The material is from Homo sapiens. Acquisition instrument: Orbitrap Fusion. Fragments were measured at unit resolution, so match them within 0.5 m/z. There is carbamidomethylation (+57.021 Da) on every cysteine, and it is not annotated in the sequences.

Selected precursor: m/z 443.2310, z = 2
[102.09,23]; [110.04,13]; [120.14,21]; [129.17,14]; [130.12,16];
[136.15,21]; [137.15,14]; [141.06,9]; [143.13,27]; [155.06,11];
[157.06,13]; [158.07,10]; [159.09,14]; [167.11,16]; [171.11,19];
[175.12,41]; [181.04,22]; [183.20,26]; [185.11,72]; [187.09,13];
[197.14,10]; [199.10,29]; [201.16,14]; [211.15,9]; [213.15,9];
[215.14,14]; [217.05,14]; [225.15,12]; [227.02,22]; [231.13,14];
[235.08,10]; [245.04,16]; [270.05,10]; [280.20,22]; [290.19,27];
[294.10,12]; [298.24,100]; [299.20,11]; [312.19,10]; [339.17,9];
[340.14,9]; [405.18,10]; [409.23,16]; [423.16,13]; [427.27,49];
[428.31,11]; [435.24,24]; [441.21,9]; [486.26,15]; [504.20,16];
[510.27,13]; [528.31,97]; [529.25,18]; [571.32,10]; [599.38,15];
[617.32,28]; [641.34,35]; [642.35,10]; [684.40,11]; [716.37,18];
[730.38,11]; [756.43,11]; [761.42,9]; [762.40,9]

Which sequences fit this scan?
{"EDLTEIR(+10.01)": "99%"}

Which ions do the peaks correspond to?
- a1, 102.09
- y1-H2O, 167.11
- y1, 185.11
- a2, 217.05
- b2-H2O, 227.02
- b2, 245.04
- y2-H2O, 280.20
- y2, 298.24
- y3-H2O, 409.23
- y3, 427.27
- y3 M+1, 428.31
- b4-H2O, 441.21
- y4-H2O, 510.27
- y4, 528.31
- y4 M+1, 529.25
- y5, 641.34
- y5 M+1, 642.35
- y6, 756.43

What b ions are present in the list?
b2.

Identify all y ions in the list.
y1, y2, y3, y4, y5 and y6.

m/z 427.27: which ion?
The annotation at m/z 427.27 is y3, which stands for the last 3 residues (EIR), charge 1+.

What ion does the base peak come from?
The signal at m/z 298.24 is annotated y2: the last 2 residues (IR), charge 1+.